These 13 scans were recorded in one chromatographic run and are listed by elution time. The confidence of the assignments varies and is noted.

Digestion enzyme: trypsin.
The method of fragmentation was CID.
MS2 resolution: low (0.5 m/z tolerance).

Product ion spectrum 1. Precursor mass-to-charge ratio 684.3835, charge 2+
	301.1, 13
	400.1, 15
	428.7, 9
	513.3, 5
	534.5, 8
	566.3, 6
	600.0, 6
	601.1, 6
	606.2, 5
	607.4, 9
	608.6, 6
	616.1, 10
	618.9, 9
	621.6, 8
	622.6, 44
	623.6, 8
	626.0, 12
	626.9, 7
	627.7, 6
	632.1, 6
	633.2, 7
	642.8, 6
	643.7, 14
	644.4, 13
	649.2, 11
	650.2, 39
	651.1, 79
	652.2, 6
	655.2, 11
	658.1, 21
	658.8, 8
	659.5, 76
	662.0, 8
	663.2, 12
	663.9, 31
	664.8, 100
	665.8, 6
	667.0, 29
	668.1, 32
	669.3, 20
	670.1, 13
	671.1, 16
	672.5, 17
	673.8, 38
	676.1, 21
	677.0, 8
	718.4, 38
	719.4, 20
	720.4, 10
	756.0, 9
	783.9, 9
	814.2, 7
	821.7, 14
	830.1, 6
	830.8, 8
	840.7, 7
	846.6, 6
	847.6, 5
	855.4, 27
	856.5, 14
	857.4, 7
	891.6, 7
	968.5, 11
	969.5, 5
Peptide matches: {"[Carbamidomethyl]-GWVIHPLGLYR": 0.75, "none of these": 0.25}
Assigned peaks: 650.2 = b5, 718.4 = y6, 855.4 = y7, 719.4 = y6 iso1, 400.1 = b3, 856.5 = y7 iso1, 301.1 = b2, 968.5 = y8, 969.5 = y8 iso1, 513.3 = b4

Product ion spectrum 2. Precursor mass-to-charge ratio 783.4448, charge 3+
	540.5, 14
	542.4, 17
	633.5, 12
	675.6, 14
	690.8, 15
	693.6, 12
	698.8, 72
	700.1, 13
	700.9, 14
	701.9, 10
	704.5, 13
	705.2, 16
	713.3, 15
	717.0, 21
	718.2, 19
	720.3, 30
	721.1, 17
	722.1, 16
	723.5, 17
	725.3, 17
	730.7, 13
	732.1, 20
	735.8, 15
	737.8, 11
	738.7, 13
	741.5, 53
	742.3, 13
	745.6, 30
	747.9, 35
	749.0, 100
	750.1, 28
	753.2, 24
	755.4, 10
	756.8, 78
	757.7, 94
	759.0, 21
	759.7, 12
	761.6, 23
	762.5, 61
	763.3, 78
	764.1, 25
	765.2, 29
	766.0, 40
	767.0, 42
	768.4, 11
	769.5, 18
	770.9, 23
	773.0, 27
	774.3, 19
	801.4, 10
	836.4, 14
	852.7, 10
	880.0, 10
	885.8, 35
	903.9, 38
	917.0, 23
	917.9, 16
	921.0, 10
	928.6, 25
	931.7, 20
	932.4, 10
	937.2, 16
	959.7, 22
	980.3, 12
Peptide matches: not identified

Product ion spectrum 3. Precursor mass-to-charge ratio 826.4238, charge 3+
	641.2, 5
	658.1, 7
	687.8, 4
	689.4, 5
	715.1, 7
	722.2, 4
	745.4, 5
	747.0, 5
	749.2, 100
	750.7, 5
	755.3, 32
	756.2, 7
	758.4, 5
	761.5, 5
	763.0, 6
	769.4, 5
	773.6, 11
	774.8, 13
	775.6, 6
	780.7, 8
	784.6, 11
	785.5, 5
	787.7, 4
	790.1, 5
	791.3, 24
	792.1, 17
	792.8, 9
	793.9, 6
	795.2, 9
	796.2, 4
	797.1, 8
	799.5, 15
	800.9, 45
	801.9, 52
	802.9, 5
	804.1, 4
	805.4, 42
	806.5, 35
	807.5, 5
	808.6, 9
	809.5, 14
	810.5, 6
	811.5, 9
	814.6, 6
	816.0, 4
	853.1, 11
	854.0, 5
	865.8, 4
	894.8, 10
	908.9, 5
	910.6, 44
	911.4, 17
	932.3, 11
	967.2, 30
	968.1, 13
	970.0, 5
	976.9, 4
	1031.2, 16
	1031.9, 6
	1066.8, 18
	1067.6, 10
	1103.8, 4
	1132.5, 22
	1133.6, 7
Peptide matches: no peptide assigned

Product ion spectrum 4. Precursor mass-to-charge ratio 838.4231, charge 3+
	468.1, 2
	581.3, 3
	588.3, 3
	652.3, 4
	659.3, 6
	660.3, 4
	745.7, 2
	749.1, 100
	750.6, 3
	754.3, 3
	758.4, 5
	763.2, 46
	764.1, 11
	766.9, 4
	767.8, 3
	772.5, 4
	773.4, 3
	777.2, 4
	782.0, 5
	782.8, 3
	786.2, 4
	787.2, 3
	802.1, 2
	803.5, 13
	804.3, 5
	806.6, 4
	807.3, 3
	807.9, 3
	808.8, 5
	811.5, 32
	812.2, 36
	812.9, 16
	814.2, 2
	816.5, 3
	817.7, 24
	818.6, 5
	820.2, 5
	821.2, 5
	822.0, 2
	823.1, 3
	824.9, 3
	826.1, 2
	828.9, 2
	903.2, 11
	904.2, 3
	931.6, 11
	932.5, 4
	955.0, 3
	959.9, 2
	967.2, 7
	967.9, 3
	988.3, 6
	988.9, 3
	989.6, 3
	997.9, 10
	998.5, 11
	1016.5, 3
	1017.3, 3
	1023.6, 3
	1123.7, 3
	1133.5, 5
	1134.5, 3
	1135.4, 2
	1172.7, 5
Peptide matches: {"[Carbamidomethyl]-IPEALAGPPNDFGLFLSDDDPKK": 0.30, "none of these": 0.70}
Assigned peaks: 749.1 = y13²⁺, 931.6 = y17²⁺, 903.2 = y16²⁺, 652.3 = b6, 581.3 = b5, 468.1 = b4

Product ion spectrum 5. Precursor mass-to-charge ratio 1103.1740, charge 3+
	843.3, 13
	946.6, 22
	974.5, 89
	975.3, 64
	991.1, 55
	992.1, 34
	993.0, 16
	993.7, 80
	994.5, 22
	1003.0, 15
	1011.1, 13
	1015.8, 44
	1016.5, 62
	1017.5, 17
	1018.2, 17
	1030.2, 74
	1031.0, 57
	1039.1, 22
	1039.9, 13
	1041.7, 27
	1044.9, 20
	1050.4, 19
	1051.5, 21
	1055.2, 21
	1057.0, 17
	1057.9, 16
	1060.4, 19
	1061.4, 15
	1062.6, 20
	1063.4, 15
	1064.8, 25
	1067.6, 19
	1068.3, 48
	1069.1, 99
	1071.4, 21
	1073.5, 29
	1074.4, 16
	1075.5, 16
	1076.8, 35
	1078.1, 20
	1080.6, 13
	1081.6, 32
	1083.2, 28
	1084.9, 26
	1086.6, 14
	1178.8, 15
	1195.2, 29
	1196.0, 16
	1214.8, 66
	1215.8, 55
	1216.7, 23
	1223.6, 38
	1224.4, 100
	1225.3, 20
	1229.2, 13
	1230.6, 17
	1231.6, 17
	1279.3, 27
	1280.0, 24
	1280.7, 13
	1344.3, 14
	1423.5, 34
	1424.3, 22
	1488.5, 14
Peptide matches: {"GGAFEGTLQGPFGHGYGEGAGEGIDDAEWVVAR selected as M+1": 0.40, "none of these": 0.60}
Assigned peaks: 974.5 = b21²⁺, 1223.6 = y24²⁺, 1423.5 = y28²⁺, 1195.2 = y23²⁺, 1039.1 = b22²⁺, 1060.4 = y9, 1067.6 = b23²⁺, 1230.6 = y11, 1061.4 = y9 iso1, 1344.3 = y26²⁺, 843.3 = b9-H2O

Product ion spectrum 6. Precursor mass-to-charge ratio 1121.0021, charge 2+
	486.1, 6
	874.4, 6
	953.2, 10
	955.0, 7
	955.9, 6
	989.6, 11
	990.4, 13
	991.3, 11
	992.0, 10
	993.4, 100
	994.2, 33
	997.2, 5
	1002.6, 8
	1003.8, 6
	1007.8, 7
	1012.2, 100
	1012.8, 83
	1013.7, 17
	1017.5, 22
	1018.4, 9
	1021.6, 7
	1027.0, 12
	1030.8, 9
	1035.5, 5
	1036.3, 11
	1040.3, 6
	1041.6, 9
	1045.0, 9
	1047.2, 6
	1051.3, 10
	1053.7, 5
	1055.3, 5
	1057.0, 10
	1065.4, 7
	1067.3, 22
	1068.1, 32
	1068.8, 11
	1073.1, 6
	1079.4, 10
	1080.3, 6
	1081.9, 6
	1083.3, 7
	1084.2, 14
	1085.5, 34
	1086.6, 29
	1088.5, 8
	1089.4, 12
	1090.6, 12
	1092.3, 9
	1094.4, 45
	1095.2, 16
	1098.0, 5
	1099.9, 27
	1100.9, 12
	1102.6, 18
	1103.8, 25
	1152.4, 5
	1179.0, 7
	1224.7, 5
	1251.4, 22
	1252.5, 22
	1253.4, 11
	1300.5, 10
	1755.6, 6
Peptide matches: {"[Carbamidomethyl]-GRSQPAGYDYVGFTNSFFGN": 0.40, "none of these": 0.60}
Assigned peaks: 1251.4 = b11, 990.4 = y9, 1089.4 = y10, 989.6 = b9, 486.1 = b4, 1755.6 = y16, 874.4 = b8, 1152.4 = b10

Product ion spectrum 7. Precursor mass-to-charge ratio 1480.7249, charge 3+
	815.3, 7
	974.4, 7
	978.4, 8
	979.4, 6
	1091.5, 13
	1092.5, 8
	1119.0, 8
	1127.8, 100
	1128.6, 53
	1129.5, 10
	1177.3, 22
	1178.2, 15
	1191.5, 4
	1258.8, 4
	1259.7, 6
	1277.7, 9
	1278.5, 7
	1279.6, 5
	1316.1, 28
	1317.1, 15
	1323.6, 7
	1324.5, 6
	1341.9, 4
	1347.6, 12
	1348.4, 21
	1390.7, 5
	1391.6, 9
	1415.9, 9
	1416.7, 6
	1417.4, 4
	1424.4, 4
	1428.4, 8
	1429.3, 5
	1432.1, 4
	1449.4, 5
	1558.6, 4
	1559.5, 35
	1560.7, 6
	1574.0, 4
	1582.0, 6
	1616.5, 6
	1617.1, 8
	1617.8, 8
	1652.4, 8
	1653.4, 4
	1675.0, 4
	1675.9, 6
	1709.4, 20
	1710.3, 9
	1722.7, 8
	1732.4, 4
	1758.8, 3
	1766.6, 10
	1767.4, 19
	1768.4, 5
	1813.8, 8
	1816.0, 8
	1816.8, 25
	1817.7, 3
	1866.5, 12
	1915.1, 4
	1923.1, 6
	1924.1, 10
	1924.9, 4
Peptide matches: {"GLVEPVDVVDNADGTQTVNYVPSREGSYSISVLYGEEEVPR selected as M+1": 0.90}
Calculated monoisotopic mass: 4438.1452 Da
Assigned peaks: 1127.8 = y20²⁺, 1316.1 = y23²⁺, 1177.3 = y21²⁺, 1091.5 = y9, 1347.6 = b26-H2O²⁺ or y37³⁺, 1766.6 = y32²⁺, 1924.1 = b19, 1415.9 = y25²⁺, 1391.6 = b27-H2O²⁺ or b27-NH3²⁺, 1277.7 = y11, 978.4 = y8, 1816.0 = y33²⁺, 1092.5 = y9 iso1, 1278.5 = y11 iso1, 815.3 = y7, 1323.6 = b13, 1259.7 = y11-H2O, 1923.1 = y35²⁺, 1324.5 = b13 iso1, 979.4 = y8 iso1, 1390.7 = y12, 1191.5 = b12-NH3, 1924.9 = b19 iso1, 1558.6 = y28²⁺, 1675.0 = b32²⁺, 1258.8 = y22²⁺

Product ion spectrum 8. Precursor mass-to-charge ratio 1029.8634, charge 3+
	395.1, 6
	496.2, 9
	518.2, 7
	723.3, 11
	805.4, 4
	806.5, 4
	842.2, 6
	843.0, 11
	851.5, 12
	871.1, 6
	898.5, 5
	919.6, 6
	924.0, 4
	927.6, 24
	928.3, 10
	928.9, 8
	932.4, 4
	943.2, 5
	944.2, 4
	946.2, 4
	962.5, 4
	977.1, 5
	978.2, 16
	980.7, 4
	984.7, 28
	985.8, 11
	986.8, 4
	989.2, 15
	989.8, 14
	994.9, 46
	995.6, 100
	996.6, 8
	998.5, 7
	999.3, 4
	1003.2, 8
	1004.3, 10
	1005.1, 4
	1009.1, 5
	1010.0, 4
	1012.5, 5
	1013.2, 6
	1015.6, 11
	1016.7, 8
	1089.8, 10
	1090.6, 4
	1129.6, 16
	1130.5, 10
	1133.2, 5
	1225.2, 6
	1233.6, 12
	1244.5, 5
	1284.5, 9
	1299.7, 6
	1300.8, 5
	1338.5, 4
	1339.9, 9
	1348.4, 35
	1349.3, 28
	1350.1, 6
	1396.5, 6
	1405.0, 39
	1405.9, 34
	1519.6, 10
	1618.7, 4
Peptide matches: {"[Carbamidomethyl]-AFADAMEVIPSTLAENAGLNPISTVTELR": 0.35, "none of these": 0.65}
Assigned peaks: 984.7 = y19-H2O²⁺, 1129.6 = y10, 1015.6 = y9, 843.0 = y16²⁺, 1130.5 = y10 iso1, 1089.8 = y21-H2O²⁺, 1016.7 = y9 iso1, 518.2 = y4, 998.5 = y9-NH3, 1299.7 = y12, 1300.8 = y12 iso1, 1133.2 = b22-H2O²⁺, 805.4 = y7

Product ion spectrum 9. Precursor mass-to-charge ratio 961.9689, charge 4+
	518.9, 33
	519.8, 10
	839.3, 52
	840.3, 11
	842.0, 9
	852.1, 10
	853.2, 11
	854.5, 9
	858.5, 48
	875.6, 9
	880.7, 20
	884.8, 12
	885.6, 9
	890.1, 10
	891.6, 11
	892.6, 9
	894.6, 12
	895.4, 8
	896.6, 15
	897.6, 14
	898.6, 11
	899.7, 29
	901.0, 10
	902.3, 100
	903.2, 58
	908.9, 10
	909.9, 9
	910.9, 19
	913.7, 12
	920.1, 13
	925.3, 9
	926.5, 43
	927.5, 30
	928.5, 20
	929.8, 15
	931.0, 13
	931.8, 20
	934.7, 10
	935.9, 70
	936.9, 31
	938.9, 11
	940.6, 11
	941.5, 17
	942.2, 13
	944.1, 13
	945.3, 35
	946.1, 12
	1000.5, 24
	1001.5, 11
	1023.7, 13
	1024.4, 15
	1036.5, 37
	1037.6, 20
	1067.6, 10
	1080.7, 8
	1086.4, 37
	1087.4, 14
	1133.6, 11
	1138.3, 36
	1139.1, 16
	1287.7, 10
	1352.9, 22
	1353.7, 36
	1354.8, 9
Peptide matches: unassigned

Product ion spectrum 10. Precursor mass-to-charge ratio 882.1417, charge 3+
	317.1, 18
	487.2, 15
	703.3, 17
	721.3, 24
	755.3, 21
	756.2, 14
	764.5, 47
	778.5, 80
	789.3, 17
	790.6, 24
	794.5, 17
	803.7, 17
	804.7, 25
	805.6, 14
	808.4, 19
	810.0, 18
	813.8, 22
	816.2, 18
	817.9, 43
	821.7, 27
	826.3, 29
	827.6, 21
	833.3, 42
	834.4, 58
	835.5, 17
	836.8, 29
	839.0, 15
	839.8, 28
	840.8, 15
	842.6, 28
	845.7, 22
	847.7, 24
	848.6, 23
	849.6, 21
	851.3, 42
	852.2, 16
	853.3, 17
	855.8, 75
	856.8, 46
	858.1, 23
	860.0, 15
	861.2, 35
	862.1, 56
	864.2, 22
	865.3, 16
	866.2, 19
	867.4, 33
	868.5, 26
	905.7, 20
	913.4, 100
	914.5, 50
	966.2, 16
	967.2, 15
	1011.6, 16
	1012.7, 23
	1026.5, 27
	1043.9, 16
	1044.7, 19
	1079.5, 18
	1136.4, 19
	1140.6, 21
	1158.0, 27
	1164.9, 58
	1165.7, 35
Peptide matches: {"[Carbamidomethyl]-AVSSAIAKLLGEIAQGNENYAGIAAR": 0.30, "none of these": 0.70}
Assigned peaks: 1164.9 = b23²⁺, 817.9 = y16²⁺, 721.3 = y7, 905.7 = b18²⁺, 1079.5 = b21²⁺, 317.1 = y3, 789.3 = y15²⁺, 703.3 = y7-H2O, 1011.6 = b10, 487.2 = y5

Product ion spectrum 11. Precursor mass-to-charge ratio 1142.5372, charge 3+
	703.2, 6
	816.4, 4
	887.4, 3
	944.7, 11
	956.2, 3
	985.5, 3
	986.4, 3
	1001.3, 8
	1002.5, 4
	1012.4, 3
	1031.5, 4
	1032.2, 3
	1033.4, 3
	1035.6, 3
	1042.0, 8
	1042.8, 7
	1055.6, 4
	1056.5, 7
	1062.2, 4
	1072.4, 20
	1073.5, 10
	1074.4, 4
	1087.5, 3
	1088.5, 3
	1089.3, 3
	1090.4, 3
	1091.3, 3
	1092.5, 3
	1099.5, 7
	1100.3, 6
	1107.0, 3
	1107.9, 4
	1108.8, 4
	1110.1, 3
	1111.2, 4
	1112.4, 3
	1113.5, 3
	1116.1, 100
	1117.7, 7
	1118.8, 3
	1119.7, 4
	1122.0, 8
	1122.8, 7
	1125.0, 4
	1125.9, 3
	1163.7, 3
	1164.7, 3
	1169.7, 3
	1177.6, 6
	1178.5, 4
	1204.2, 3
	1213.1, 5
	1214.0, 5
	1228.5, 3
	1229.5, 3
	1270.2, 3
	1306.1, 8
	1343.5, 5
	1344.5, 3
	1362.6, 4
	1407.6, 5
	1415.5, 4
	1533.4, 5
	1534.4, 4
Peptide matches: {"[Carbamidomethyl]-VGPDTERIYDDDFFQNLDGVANALDNIDAR": 0.25, "VGPD[Carbamidomethyl]TERIYDDDFFQNLDGVANALDNIDAR": 0.05, "none of these": 0.70}
The peaks do not settle the modification site.
Assigned peaks, taking the likeliest candidate: 1072.4 = y10, 1073.5 = y10 iso1, 1001.3 = y9, 703.2 = y6, 1343.5 = y13, 1002.5 = y9 iso1, 816.4 = y7, 1228.5 = y12, 1088.5 = b9, 887.4 = y8, 1229.5 = y12 iso1, 1344.5 = y13 iso1

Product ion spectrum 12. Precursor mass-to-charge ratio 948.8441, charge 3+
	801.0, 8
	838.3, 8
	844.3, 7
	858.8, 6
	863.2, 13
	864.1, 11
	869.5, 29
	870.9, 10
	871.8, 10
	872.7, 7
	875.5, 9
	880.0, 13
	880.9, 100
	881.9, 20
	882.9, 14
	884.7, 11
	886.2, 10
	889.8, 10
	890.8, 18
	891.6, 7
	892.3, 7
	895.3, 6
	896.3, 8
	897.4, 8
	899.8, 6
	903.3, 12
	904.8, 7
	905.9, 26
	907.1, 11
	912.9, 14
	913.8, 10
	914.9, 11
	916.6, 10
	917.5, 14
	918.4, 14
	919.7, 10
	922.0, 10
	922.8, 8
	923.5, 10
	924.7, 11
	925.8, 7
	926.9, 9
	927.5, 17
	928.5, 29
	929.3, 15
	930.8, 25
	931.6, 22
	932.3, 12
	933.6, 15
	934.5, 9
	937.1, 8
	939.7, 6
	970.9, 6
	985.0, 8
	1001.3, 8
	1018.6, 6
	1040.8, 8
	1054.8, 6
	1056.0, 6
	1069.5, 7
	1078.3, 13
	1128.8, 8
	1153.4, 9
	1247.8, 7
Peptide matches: {"C[Carbamidomethyl]LSQLQPLPQTLQAWALLQLDGPPR selected as M+1": 0.45, "C[Carbamidomethyl]LSQLQPLPQTLQAWALLQ[Deamidated]LDGPPR": 0.10, "none of these": 0.45}
The 1 Da shift has two readings: isotope or deamidation.
Assigned peaks, taking the likeliest candidate: 923.5 = b8-NH3

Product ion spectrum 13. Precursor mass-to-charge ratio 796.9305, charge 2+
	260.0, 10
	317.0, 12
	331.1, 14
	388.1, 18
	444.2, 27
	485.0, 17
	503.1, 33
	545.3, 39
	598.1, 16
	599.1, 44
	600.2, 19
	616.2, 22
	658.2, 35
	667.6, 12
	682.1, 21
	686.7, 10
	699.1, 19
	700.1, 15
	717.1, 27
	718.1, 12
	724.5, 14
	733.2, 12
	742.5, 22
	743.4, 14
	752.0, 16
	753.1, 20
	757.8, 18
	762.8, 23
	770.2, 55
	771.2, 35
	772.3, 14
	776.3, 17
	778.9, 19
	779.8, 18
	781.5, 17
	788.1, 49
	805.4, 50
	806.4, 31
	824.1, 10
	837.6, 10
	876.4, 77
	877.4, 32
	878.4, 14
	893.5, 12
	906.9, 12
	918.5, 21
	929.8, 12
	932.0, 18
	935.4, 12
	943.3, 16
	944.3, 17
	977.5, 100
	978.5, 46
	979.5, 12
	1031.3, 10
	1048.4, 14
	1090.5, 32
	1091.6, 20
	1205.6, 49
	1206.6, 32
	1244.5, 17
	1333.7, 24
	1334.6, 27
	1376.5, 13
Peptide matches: {"WKETLFSVM[Carbamidomethyl]PGLK": 0.25, "none of these": 0.75}
Assigned peaks: 805.4 = b6, 788.1 = precursor-H2O²⁺, 545.3 = b4, 658.2 = b5, 806.4 = b6 iso1, 444.2 = b3, 1333.7 = b11, 1048.4 = y9, 317.0 = y3, 935.4 = y8, 260.0 = y2